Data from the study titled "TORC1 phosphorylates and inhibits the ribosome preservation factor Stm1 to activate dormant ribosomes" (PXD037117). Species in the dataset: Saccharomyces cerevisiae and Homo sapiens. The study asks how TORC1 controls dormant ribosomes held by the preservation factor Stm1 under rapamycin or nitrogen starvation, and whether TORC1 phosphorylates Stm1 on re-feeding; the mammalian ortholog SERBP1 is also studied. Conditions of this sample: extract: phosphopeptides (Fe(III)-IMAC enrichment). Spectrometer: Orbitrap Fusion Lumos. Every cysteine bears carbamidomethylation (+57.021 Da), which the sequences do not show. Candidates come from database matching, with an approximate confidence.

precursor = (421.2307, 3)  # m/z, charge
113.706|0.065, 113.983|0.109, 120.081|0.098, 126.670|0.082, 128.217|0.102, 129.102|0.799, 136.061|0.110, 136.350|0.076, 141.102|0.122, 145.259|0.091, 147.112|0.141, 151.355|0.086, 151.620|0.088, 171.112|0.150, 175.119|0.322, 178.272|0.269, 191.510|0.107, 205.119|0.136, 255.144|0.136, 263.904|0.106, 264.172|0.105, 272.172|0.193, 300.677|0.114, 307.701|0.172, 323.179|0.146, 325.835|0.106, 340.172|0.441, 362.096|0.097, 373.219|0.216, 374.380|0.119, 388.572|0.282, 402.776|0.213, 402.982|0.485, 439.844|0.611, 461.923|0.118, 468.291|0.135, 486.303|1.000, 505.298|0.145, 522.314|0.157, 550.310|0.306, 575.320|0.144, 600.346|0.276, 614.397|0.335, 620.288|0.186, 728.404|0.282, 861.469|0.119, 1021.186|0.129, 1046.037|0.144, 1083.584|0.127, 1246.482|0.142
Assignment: RNS(ph)PLKLTPR
Match probability: 99%
Explained intensity: 35%
Precursor neutral mass: 1260.670 Da
Fragment ions: {"486.303": "y4", "340.172": "b3-H3PO4", "614.397": "y5", "175.119": "y1", "550.310": "b5-H3PO4", "388.572": "prec-H3PO4^3+", "373.219": "y3", "272.172": "y2", "307.701": "y5^2+", "255.144": "y2-NH3", "468.291": "y4-H2O"}